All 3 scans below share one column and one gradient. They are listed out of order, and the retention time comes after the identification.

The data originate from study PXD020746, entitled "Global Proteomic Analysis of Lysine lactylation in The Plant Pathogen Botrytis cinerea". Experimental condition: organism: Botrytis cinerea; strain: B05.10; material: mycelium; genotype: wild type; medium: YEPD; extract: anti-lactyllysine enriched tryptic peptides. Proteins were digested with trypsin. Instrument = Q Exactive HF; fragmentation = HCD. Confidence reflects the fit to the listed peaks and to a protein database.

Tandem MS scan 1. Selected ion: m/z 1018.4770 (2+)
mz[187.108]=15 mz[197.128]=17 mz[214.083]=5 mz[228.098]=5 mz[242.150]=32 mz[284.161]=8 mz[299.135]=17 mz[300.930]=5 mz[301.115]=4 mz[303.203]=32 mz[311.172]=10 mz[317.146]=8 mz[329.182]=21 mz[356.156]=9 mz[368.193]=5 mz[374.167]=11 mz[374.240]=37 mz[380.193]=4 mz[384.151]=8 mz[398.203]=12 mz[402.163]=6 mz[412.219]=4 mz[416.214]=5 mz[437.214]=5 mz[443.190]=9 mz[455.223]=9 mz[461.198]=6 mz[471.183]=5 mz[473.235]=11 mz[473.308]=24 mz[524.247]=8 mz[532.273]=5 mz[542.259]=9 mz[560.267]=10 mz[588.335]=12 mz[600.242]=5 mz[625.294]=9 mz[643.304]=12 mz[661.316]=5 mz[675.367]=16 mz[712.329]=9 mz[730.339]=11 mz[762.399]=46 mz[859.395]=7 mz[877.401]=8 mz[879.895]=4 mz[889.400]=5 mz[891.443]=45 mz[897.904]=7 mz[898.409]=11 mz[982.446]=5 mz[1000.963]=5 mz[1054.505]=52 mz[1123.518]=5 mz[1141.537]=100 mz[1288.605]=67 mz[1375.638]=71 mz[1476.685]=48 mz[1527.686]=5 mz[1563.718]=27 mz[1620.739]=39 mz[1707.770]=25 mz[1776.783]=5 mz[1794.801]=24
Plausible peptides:
1) AAVSSGSTSFSYESSDVAGVK | firm
Peak annotations:
mz[187.108]=15[VS internal] mz[197.128]=17[?] mz[214.083]=5[?] mz[228.098]=5[?] mz[242.150]=32[b3] mz[284.161]=8[?] mz[299.135]=17[?] mz[300.930]=5[?] mz[301.115]=4[?] mz[303.203]=32[y3] mz[311.172]=10[b4-H2O] mz[317.146]=8[?] mz[329.182]=21[b4] mz[356.156]=9[?] mz[368.193]=5[?] mz[374.167]=11[?] mz[374.240]=37[y4] mz[380.193]=4[?] mz[384.151]=8[?] mz[398.203]=12[b5-H2O] mz[402.163]=6[?] mz[412.219]=4[?] mz[416.214]=5[b5] mz[437.214]=5[?] mz[443.190]=9[?] mz[455.223]=9[b6-H2O] mz[461.198]=6[?] mz[471.183]=5[?] mz[473.235]=11[b6] mz[473.308]=24[y5] mz[524.247]=8[?] mz[532.273]=5[a7] mz[542.259]=9[b7-H2O] mz[560.267]=10[b7] mz[588.335]=12[y6] mz[600.242]=5[?] mz[625.294]=9[?] mz[643.304]=12[b8-H2O] mz[661.316]=5[b8] mz[675.367]=16[y7] mz[712.329]=9[?] mz[730.339]=11[b9-H2O] mz[762.399]=46[y8] mz[859.395]=7[?] mz[877.401]=8[b10-H2O] mz[879.895]=4[?] mz[889.400]=5[?] mz[891.443]=45[y9] mz[897.904]=7[y18++] mz[898.409]=11[y18++ isotope] mz[982.446]=5[b11] mz[1000.963]=5[?] mz[1054.505]=52[y10] mz[1123.518]=5[y11-H2O] mz[1141.537]=100[y11] mz[1288.605]=67[y12] mz[1375.638]=71[y13] mz[1476.685]=48[y14] mz[1527.686]=5[?] mz[1563.718]=27[y15] mz[1620.739]=39[y16] mz[1707.770]=25[y17] mz[1776.783]=5[y18-H2O] mz[1794.801]=24[y18]
tR = 36.5 min

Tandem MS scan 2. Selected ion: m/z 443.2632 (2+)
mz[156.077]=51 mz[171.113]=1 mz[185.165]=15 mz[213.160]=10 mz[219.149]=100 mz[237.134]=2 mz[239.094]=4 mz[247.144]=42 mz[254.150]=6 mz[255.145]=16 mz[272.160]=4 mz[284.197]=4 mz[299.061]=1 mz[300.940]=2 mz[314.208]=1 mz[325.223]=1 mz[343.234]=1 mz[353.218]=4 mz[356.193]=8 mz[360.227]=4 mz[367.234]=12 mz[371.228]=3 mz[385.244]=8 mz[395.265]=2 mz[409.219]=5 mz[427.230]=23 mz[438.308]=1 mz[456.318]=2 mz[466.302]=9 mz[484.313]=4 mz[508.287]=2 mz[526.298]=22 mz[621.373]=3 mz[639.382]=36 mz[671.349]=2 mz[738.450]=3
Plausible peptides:
1) FVIVATVH | firm
Peak annotations:
mz[156.077]=51[y1] mz[171.113]=1[VA internal] mz[185.165]=15[VI-CO internal] mz[213.160]=10[VI internal] mz[219.149]=100[a2] mz[237.134]=2[y2-H2O] mz[239.094]=4[?] mz[247.144]=42[b2] mz[254.150]=6[VAT-H2O internal] mz[255.145]=16[y2] mz[272.160]=4[VAT internal] mz[284.197]=4[IVA internal] mz[299.061]=1[?] mz[300.940]=2[?] mz[314.208]=1[?] mz[325.223]=1[?] mz[343.234]=1[?] mz[353.218]=4[?] mz[356.193]=8[y3] mz[360.227]=4[b3] mz[367.234]=12[?] mz[371.228]=3[VATV internal] mz[385.244]=8[IVAT internal] mz[395.265]=2[?] mz[409.219]=5[y4-H2O] mz[427.230]=23[y4] mz[438.308]=1[?] mz[456.318]=2[?] mz[466.302]=9[?] mz[484.313]=4[?] mz[508.287]=2[y5-H2O] mz[526.298]=22[y5] mz[621.373]=3[y6-H2O] mz[639.382]=36[y6] mz[671.349]=2[?] mz[738.450]=3[y7]
tR = 39.6 min

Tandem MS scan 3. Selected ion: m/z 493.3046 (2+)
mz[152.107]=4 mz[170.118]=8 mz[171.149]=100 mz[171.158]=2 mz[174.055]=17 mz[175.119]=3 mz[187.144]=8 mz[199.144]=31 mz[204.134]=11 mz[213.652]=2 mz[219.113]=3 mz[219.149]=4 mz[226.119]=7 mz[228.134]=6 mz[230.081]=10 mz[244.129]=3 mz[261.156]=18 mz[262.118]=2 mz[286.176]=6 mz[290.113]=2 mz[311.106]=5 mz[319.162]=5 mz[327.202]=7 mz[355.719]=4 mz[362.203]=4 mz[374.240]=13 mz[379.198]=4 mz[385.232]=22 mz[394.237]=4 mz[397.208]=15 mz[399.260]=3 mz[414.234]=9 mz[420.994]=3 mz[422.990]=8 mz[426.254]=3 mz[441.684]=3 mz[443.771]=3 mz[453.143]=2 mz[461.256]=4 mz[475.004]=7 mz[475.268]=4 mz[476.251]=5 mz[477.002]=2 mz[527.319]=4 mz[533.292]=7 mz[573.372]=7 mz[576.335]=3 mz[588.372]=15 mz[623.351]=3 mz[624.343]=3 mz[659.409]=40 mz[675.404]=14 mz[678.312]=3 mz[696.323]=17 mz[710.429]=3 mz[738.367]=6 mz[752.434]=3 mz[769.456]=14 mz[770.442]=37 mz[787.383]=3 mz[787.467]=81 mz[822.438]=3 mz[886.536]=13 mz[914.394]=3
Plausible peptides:
1) VVQAK[hydroxyisobutyryl]LNK | good
Peak annotations:
mz[152.107]=4[?] mz[170.118]=8[?] mz[171.149]=100[a2] mz[171.158]=2[?] mz[174.055]=17[?] mz[175.119]=3[?] mz[187.144]=8[?] mz[199.144]=31[b2] mz[204.134]=11[?] mz[213.652]=2[?] mz[219.113]=3[?] mz[219.149]=4[?] mz[226.119]=7[?] mz[228.134]=6[VQ internal] mz[230.081]=10[?] mz[244.129]=3[y2-NH3] mz[261.156]=18[y2] mz[262.118]=2[?] mz[286.176]=6[y4-NH3++] mz[290.113]=2[?] mz[311.106]=5[?] mz[319.162]=5[?] mz[327.202]=7[b3] mz[355.719]=4[?] mz[362.203]=4[?] mz[374.240]=13[y3] mz[379.198]=4[?] mz[385.232]=22[?] mz[394.237]=4[y6++] mz[397.208]=15[?] mz[399.260]=3[AK[hydroxyisobutyryl]L internal] mz[414.234]=9[QAK[hydroxyisobutyryl] internal] mz[420.994]=3[?] mz[422.990]=8[?] mz[426.254]=3[?] mz[441.684]=3[?] mz[443.771]=3[y7++] mz[453.143]=2[?] mz[461.256]=4[?] mz[475.004]=7[?] mz[475.268]=4[?] mz[476.251]=5[?] mz[477.002]=2[?] mz[527.319]=4[QAK[hydroxyisobutyryl]L internal] mz[533.292]=7[?] mz[573.372]=7[?] mz[576.335]=3[?] mz[588.372]=15[y4] mz[623.351]=3[?] mz[624.343]=3[?] mz[659.409]=40[y5] mz[675.404]=14[?] mz[678.312]=3[?] mz[696.323]=17[?] mz[710.429]=3[?] mz[738.367]=6[?] mz[752.434]=3[?] mz[769.456]=14[?] mz[770.442]=37[y6-NH3] mz[787.383]=3[?] mz[787.467]=81[y6] mz[822.438]=3[?] mz[886.536]=13[y7] mz[914.394]=3[?]
tR = 19.9 min